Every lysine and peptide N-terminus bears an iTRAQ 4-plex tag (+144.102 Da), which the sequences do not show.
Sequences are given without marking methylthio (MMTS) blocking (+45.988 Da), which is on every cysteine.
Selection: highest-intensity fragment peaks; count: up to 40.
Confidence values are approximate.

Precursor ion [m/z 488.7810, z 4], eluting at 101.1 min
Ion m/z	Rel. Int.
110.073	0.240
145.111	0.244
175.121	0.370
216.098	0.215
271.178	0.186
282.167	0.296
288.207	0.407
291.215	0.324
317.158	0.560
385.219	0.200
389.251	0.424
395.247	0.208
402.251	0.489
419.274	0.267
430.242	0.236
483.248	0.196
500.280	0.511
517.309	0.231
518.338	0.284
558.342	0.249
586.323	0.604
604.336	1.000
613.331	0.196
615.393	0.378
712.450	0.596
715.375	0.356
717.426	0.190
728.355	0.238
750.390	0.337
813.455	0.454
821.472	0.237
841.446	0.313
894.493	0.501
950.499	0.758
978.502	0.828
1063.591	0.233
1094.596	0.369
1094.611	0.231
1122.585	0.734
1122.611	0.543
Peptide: HIVERDVEILSQTLR
Est. probability: 99%
Modified residues: only the fixed ones
Theoretical neutral mass: 1951.0973 Da
Bond coverage: 10 of 14
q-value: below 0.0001
Protein match: Pyridoxine 5'-phosphate synthase (pdxJ, B5EQL6)
Observed mass: 1951.095 Da
Assigned peaks:
- y5, 604.34
- y5-H2O, 586.32
- b8, 1122.61
- y4-NH3, 500.28
- b6, 894.49
- y3, 389.25
- y2, 288.21
- y1, 175.12
- b1, 282.17
- imm(H), 110.07
- y4, 517.31
- a8, 1094.61
- b2, 395.25
- int VER, 385.22
- y6, 717.43
- y2-NH3, 271.18

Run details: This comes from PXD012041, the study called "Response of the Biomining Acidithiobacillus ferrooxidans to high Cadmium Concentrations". The sample was obtained from Acidithiobacillus ferrooxidans ATCC 53993. Experimental condition: strain: ATCC 53993; material: cells; itraq mix: control (114), adapted to 100 mM CdSO4 (115), 60 min shock in 75 mM CdSO4 (116). The proteins were cleaved with trypsin. Tandem mass spectra were obtained on TripleTOF 5600.